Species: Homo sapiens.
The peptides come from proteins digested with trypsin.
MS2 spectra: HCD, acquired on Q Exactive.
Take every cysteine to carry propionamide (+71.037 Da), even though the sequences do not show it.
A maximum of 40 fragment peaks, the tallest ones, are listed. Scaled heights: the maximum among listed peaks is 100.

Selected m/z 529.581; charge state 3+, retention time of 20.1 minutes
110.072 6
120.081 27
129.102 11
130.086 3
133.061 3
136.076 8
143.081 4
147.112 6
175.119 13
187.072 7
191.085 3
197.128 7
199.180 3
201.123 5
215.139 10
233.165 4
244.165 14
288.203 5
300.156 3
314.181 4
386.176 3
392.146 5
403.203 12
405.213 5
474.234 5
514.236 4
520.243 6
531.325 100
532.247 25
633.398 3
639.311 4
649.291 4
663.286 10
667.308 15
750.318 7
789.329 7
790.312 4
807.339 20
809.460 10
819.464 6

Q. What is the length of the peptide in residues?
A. Number of residues: 13.

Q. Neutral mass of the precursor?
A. 1585.721 Da, i.e. (m/z − 1.00728) × 3.

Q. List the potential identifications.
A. KFEDFLGSMENNR
Estimated probability: 99%

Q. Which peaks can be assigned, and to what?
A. 120.081 = imm(F) | 532.247 = y4 | 807.339 = y7 | 667.308 = b5 | 175.119 = y1 | 403.203 = y3 | 663.286 = y5 | 750.318 = y6 | 789.329 = y7-H2O | 520.243 = b4 | 392.146 = FED internal | 405.213 = b3 | 514.236 = y4-H2O | 639.311 = a5 | 649.291 = b5-H2O | 790.312 = y7-NH3 | 386.176 = y3-NH3

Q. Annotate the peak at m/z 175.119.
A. The annotation at m/z 175.119 is y1, which stands for the last residue (R), charge 1+.

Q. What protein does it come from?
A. Spectrin beta chain, erythrocytic (SPTB, P11277), residues 1209 to 1221.